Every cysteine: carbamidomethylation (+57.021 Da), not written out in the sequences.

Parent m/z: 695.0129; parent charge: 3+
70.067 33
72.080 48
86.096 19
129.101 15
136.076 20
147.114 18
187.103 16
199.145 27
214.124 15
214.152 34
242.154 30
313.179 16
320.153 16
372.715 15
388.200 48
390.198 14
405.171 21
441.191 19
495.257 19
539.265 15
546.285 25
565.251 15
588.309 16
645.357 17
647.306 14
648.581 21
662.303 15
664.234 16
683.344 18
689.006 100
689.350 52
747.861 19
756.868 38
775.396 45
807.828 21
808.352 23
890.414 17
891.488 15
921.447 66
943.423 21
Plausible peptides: unidentified
Neutral mass: 2082.017 Da

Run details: Sample from Morus alba. Experimental condition: material: suspension culture cells; extract: total protein, phenol extraction, tryptic digest; time: 24 h. The proteins underwent trypsin digestion. Measured on 6550 iFunnel Q-TOF LC/MS (CID).